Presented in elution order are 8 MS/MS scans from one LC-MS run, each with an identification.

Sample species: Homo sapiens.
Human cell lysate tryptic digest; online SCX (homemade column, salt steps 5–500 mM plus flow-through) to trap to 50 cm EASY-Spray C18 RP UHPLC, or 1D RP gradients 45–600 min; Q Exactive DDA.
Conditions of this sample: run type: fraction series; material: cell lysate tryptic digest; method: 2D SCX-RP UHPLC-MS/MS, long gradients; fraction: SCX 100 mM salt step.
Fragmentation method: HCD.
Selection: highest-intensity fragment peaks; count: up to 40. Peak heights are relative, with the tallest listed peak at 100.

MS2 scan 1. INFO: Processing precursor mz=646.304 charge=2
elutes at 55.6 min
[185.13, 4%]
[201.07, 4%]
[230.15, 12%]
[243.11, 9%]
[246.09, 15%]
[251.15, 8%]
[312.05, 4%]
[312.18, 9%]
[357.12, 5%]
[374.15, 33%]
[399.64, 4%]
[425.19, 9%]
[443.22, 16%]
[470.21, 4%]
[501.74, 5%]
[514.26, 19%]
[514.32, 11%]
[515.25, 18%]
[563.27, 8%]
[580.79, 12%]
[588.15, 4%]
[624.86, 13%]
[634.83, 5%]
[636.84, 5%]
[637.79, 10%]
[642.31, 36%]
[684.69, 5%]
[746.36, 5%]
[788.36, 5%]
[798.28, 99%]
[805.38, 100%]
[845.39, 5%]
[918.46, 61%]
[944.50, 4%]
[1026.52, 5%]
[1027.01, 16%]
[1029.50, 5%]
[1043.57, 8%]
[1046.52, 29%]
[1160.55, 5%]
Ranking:
* MNQLYQAMHR (0.99)
Modified residues: none | Formula: C54H86N18O15S2 | Calculated mass: 1290.5961 Da | Bonds covered: 8 of 9 | Taxon: Homo sapiens
Fragment annotation:
[185.13, 4%] <?>
[201.07, 4%] <?>
[230.15, 12%] <?>
[243.11, 9%] <int NQ>
[246.09, 15%] <b2>
[251.15, 8%] <?>
[312.05, 4%] <?>
[312.18, 9%] <y2>
[357.12, 5%] <b3-NH3>
[374.15, 33%] <b3>
[399.64, 4%] <?>
[425.19, 9%] <?>
[443.22, 16%] <y3>
[470.21, 4%] <b4-NH3>
[501.74, 5%] <?>
[514.26, 19%] <y4>
[514.32, 11%] <?>
[515.25, 18%] <y8-NH3 2+>
[563.27, 8%] <?>
[580.79, 12%] <y9 2+>
[588.15, 4%] <?>
[624.86, 13%] <?>
[634.83, 5%] <?>
[636.84, 5%] <?>
[637.79, 10%] <prec-NH3 2+>
[642.31, 36%] <y5>
[684.69, 5%] <?>
[746.36, 5%] <?>
[788.36, 5%] <y6-NH3>
[798.28, 99%] <?>
[805.38, 100%] <y6>
[845.39, 5%] <?>
[918.46, 61%] <y7>
[944.50, 4%] <?>
[1026.52, 5%] <?>
[1027.01, 16%] <?>
[1029.50, 5%] <y8-NH3>
[1043.57, 8%] <?>
[1046.52, 29%] <y8>
[1160.55, 5%] <?>

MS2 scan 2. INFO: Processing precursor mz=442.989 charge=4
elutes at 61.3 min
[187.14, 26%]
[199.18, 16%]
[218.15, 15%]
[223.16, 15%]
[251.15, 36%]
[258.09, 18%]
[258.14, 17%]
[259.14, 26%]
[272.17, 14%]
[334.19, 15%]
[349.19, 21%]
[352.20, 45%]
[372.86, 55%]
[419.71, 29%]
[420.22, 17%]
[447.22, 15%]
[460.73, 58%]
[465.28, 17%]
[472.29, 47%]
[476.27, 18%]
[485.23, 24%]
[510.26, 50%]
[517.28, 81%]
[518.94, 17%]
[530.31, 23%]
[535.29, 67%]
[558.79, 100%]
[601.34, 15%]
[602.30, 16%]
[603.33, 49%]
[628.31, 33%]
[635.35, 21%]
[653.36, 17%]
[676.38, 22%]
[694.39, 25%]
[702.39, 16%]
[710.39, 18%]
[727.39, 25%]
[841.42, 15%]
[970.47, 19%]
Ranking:
* TIHLTSPVVREEMEK (0.99)
Modified residues: none | Formula: C76H129N21O25S | Calculated mass: 1767.9189 Da | Bonds covered: 6 of 14 | Taxon: Homo sapiens
Fragment annotation:
[187.14, 26%] <a2>
[199.18, 16%] <?>
[218.15, 15%] <?>
[223.16, 15%] <?>
[251.15, 36%] <?>
[258.09, 18%] <?>
[258.14, 17%] <y2-H2O>
[259.14, 26%] <?>
[272.17, 14%] <?>
[334.19, 15%] <b3-H2O>
[349.19, 21%] <?>
[352.20, 45%] <b3>
[372.86, 55%] <y9 3+>
[419.71, 29%] <?>
[420.22, 17%] <?>
[447.22, 15%] <?>
[460.73, 58%] <y7 2+>
[465.28, 17%] <b4>
[472.29, 47%] <?>
[476.27, 18%] <?>
[485.23, 24%] <?>
[510.26, 50%] <y8 2+>
[517.28, 81%] <?>
[518.94, 17%] <y13 3+>
[530.31, 23%] <?>
[535.29, 67%] <?>
[558.79, 100%] <y9 2+>
[601.34, 15%] <?>
[602.30, 16%] <?>
[603.33, 49%] <?>
[628.31, 33%] <?>
[635.35, 21%] <b6-H2O>
[653.36, 17%] <b6>
[676.38, 22%] <?>
[694.39, 25%] <?>
[702.39, 16%] <?>
[710.39, 18%] <int PVVREE>
[727.39, 25%] <?>
[841.42, 15%] <?>
[970.47, 19%] <?>

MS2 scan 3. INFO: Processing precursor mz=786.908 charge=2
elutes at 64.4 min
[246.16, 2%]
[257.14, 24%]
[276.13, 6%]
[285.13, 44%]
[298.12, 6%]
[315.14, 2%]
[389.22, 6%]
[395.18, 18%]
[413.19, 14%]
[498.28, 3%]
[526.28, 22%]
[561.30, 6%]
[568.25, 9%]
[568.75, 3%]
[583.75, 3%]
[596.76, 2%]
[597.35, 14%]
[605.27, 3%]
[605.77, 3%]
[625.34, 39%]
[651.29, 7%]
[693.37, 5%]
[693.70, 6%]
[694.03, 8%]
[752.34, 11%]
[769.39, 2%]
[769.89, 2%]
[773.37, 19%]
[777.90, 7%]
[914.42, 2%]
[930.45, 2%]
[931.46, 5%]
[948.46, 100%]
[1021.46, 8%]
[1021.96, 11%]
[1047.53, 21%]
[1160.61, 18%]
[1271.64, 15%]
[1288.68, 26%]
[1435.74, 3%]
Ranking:
* HFQLVPVTSNSSEK (0.99)
Modified residues: none | Formula: C69H109N19O23 | Calculated mass: 1571.7944 Da | Bonds covered: 7 of 13 | Taxon: Homo sapiens
Fragment annotation:
[246.16, 2%] <?>
[257.14, 24%] <a2>
[276.13, 6%] <int FQ>
[285.13, 44%] <b2>
[298.12, 6%] <?>
[315.14, 2%] <?>
[389.22, 6%] <int FQL>
[395.18, 18%] <b3-H2O>
[413.19, 14%] <b3>
[498.28, 3%] <a4>
[526.28, 22%] <b4>
[561.30, 6%] <?>
[568.25, 9%] <?>
[568.75, 3%] <?>
[583.75, 3%] <?>
[596.76, 2%] <?>
[597.35, 14%] <a5>
[605.27, 3%] <?>
[605.77, 3%] <?>
[625.34, 39%] <b5>
[651.29, 7%] <y6>
[693.37, 5%] <?>
[693.70, 6%] <?>
[694.03, 8%] <?>
[752.34, 11%] <y7>
[769.39, 2%] <?>
[769.89, 2%] <?>
[773.37, 19%] <?>
[777.90, 7%] <prec-H2O 2+>
[914.42, 2%] <?>
[930.45, 2%] <y9-H2O>
[931.46, 5%] <?>
[948.46, 100%] <y9>
[1021.46, 8%] <?>
[1021.96, 11%] <?>
[1047.53, 21%] <y10>
[1160.61, 18%] <y11>
[1271.64, 15%] <y12-NH3>
[1288.68, 26%] <y12>
[1435.74, 3%] <y13>

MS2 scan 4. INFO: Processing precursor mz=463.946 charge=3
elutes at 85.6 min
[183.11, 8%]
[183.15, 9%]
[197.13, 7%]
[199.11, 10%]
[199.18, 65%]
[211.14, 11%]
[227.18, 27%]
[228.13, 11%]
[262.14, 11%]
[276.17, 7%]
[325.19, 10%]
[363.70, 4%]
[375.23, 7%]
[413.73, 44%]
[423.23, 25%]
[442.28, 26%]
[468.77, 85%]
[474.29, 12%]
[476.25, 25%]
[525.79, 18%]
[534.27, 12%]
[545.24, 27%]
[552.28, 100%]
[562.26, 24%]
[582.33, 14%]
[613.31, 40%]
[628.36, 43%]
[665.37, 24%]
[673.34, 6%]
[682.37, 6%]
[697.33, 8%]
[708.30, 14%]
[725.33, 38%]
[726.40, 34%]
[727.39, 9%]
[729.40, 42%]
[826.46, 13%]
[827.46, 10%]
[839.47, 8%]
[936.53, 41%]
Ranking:
* LLLNPLLHGSAGGK (0.99)
Modified residues: none | Formula: C63H108N18O17 | Calculated mass: 1388.8140 Da | Bonds covered: 7 of 13 | Taxon: Homo sapiens
Fragment annotation:
[183.11, 8%] <?>
[183.15, 9%] <?>
[197.13, 7%] <?>
[199.11, 10%] <?>
[199.18, 65%] <a2>
[211.14, 11%] <?>
[227.18, 27%] <b2>
[228.13, 11%] <?>
[262.14, 11%] <?>
[276.17, 7%] <?>
[325.19, 10%] <int LNP>
[363.70, 4%] <y8 2+>
[375.23, 7%] <?>
[413.73, 44%] <?>
[423.23, 25%] <?>
[442.28, 26%] <?>
[468.77, 85%] <y10 2+>
[474.29, 12%] <?>
[476.25, 25%] <y6>
[525.79, 18%] <y11 2+>
[534.27, 12%] <?>
[545.24, 27%] <?>
[552.28, 100%] <?>
[562.26, 24%] <?>
[582.33, 14%] <y12 2+>
[613.31, 40%] <y7>
[628.36, 43%] <?>
[665.37, 24%] <?>
[673.34, 6%] <?>
[682.37, 6%] <?>
[697.33, 8%] <?>
[708.30, 14%] <?>
[725.33, 38%] <?>
[726.40, 34%] <y8>
[727.39, 9%] <?>
[729.40, 42%] <?>
[826.46, 13%] <?>
[827.46, 10%] <?>
[839.47, 8%] <y9>
[936.53, 41%] <y10>

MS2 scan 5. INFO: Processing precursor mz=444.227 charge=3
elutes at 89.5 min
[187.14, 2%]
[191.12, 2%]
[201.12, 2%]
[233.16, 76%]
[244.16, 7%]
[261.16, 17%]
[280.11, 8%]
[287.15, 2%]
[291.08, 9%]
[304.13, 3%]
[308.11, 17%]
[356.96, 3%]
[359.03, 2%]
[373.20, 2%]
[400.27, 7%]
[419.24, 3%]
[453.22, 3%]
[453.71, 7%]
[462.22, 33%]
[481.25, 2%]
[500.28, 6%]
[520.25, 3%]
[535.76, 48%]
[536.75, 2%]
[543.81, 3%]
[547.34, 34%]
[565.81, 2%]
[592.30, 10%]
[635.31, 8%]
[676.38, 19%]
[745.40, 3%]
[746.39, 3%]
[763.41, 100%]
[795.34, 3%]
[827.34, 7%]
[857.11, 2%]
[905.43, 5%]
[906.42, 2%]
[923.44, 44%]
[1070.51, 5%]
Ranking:
* FLFC[Carbamidomethyl]SEFRPK (0.99)
Modified residues: carbamidomethylation on C4 | Formula: C63H91N15O15S | Calculated mass: 1329.6540 Da | Bonds covered: 8 of 9 | Taxon: Homo sapiens
Fragment annotation:
[187.14, 2%] <?>
[191.12, 2%] <?>
[201.12, 2%] <?>
[233.16, 76%] <a2>
[244.16, 7%] <y2>
[261.16, 17%] <b2>
[280.11, 8%] <int FC[Carbamidomethyl]-CO>
[287.15, 2%] <?>
[291.08, 9%] <?>
[304.13, 3%] <?>
[308.11, 17%] <int FC[Carbamidomethyl]>
[356.96, 3%] <?>
[359.03, 2%] <?>
[373.20, 2%] <y6-H2O 2+>
[400.27, 7%] <y3>
[419.24, 3%] <?>
[453.22, 3%] <y7-H2O 2+>
[453.71, 7%] <y7-NH3 2+>
[462.22, 33%] <y7 2+>
[481.25, 2%] <?>
[500.28, 6%] <?>
[520.25, 3%] <int SEFR>
[535.76, 48%] <y8 2+>
[536.75, 2%] <?>
[543.81, 3%] <?>
[547.34, 34%] <y4>
[565.81, 2%] <?>
[592.30, 10%] <y9 2+>
[635.31, 8%] <?>
[676.38, 19%] <y5>
[745.40, 3%] <y6-H2O>
[746.39, 3%] <y6-NH3>
[763.41, 100%] <y6>
[795.34, 3%] <?>
[827.34, 7%] <?>
[857.11, 2%] <?>
[905.43, 5%] <y7-H2O>
[906.42, 2%] <y7-NH3>
[923.44, 44%] <y7>
[1070.51, 5%] <y8>

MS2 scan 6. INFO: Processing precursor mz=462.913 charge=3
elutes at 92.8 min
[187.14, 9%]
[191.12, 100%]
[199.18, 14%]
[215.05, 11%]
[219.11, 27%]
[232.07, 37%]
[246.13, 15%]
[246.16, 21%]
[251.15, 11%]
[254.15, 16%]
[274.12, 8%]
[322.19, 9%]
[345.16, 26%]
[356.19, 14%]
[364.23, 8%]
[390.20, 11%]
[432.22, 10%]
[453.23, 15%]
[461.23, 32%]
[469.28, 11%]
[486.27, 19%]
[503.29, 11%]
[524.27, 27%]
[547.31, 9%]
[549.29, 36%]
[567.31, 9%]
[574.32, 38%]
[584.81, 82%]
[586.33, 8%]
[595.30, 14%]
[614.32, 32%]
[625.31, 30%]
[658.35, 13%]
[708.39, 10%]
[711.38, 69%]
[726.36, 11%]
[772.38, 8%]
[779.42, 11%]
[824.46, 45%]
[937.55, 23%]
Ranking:
* AFAC[Carbamidomethyl]LLHLANEK (0.99)
Modified residues: carbamidomethylation on C4 | Formula: C62H99N17O17S | Calculated mass: 1385.7126 Da | Bonds covered: 8 of 11 | Taxon: Homo sapiens
Fragment annotation:
[187.14, 9%] <?>
[191.12, 100%] <a2>
[199.18, 14%] <?>
[215.05, 11%] <?>
[219.11, 27%] <b2>
[232.07, 37%] <int AC[Carbamidomethyl]>
[246.13, 15%] <int C[Carbamidomethyl]L-CO>
[246.16, 21%] <?>
[251.15, 11%] <int LH>
[254.15, 16%] <?>
[274.12, 8%] <int C[Carbamidomethyl]L>
[322.19, 9%] <int HLA>
[345.16, 26%] <int AC[Carbamidomethyl]L>
[356.19, 14%] <y6 2+>
[364.23, 8%] <int LLH>
[390.20, 11%] <y3>
[432.22, 10%] <?>
[453.23, 15%] <?>
[461.23, 32%] <y4>
[469.28, 11%] <y8 2+>
[486.27, 19%] <?>
[503.29, 11%] <?>
[524.27, 27%] <int C[Carbamidomethyl]LLH>
[547.31, 9%] <?>
[549.29, 36%] <y9 2+>
[567.31, 9%] <?>
[574.32, 38%] <y5>
[584.81, 82%] <y10 2+>
[586.33, 8%] <?>
[595.30, 14%] <?>
[614.32, 32%] <?>
[625.31, 30%] <?>
[658.35, 13%] <?>
[708.39, 10%] <?>
[711.38, 69%] <y6>
[726.36, 11%] <?>
[772.38, 8%] <?>
[779.42, 11%] <?>
[824.46, 45%] <y7>
[937.55, 23%] <y8>

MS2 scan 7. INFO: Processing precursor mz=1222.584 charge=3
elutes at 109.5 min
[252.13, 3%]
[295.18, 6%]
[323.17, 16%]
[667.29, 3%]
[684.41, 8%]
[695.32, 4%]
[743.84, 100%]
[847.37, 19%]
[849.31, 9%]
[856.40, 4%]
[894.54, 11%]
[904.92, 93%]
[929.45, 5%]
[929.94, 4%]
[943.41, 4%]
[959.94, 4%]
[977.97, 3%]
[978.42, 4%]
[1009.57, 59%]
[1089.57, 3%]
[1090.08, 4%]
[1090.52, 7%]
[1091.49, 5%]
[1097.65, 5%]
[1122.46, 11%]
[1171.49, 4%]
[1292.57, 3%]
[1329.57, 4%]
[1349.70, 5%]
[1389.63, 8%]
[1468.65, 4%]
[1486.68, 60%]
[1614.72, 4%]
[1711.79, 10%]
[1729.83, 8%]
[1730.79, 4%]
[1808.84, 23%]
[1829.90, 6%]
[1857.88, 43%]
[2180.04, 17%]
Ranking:
* VLLSRDPLDPNEC[Carbamidomethyl]GYQPPGAPPGLGSMPSSSC[Carbamidomethyl]GPR (0.90)
Modified residues: carbamidomethylation on C13 and carbamidomethylation on C32 | Formula: C155H245N45O52S3 | Calculated mass: 3664.7072 Da | Bonds covered: 13 of 34 | Taxon: Homo sapiens
Fragment annotation:
[252.13, 3%] <int PPG>
[295.18, 6%] <?>
[323.17, 16%] <int QPP>
[667.29, 3%] <?>
[684.41, 8%] <?>
[695.32, 4%] <y14 2+>
[743.84, 100%] <y15 2+>
[847.37, 19%] <y8>
[849.31, 9%] <?>
[856.40, 4%] <y18 2+>
[894.54, 11%] <b8>
[904.92, 93%] <y19 2+>
[929.45, 5%] <b16 2+>
[929.94, 4%] <?>
[943.41, 4%] <?>
[959.94, 4%] <y20-H2O 2+>
[977.97, 3%] <b17 2+>
[978.42, 4%] <y9>
[1009.57, 59%] <b9>
[1089.57, 3%] <?>
[1090.08, 4%] <?>
[1090.52, 7%] <b20 2+>
[1091.49, 5%] <?>
[1097.65, 5%] <?>
[1122.46, 11%] <y11>
[1171.49, 4%] <?>
[1292.57, 3%] <y13>
[1329.57, 4%] <?>
[1349.70, 5%] <b12>
[1389.63, 8%] <y14>
[1468.65, 4%] <y15-H2O>
[1486.68, 60%] <y15>
[1614.72, 4%] <y17>
[1711.79, 10%] <y18>
[1729.83, 8%] <b15>
[1730.79, 4%] <?>
[1808.84, 23%] <y19>
[1829.90, 6%] <a16>
[1857.88, 43%] <b16>
[2180.04, 17%] <b20>

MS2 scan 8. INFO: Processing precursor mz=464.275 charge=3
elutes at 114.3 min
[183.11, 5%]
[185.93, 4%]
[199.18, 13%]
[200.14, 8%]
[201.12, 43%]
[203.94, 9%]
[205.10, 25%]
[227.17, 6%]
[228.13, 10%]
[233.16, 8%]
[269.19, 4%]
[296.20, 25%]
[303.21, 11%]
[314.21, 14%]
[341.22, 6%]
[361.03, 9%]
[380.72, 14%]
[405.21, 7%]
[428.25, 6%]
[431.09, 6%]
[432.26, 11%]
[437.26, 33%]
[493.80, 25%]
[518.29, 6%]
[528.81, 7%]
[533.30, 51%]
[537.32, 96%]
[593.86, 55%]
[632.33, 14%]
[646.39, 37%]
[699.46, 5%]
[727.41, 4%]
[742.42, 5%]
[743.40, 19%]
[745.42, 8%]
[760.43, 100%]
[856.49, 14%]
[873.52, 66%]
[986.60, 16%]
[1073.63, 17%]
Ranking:
* GFISLLNLTERK (0.99)
Modified residues: none | Formula: C63H107N17O18 | Calculated mass: 1389.7980 Da | Bonds covered: 9 of 11 | Taxon: Homo sapiens
Fragment annotation:
[183.11, 5%] <int IS-H2O>
[185.93, 4%] <?>
[199.18, 13%] <int LL-CO>
[200.14, 8%] <int LN-CO>
[201.12, 43%] <int IS>
[203.94, 9%] <?>
[205.10, 25%] <b2>
[227.17, 6%] <int LL>
[228.13, 10%] <int LN>
[233.16, 8%] <?>
[269.19, 4%] <?>
[296.20, 25%] <int ISL-H2O>
[303.21, 11%] <y2>
[314.21, 14%] <int ISL>
[341.22, 6%] <int LLN>
[361.03, 9%] <?>
[380.72, 14%] <y6 2+>
[405.21, 7%] <b4>
[428.25, 6%] <y7-H2O 2+>
[431.09, 6%] <?>
[432.26, 11%] <y3>
[437.26, 33%] <y7 2+>
[493.80, 25%] <y8 2+>
[518.29, 6%] <b5>
[528.81, 7%] <y9-NH3 2+>
[533.30, 51%] <y4>
[537.32, 96%] <y9 2+>
[593.86, 55%] <y10 2+>
[632.33, 14%] <?>
[646.39, 37%] <y5>
[699.46, 5%] <?>
[727.41, 4%] <b7-H2O>
[742.42, 5%] <y6-H2O>
[743.40, 19%] <y6-NH3>
[745.42, 8%] <b7>
[760.43, 100%] <y6>
[856.49, 14%] <y7-NH3>
[873.52, 66%] <y7>
[986.60, 16%] <y8>
[1073.63, 17%] <y9>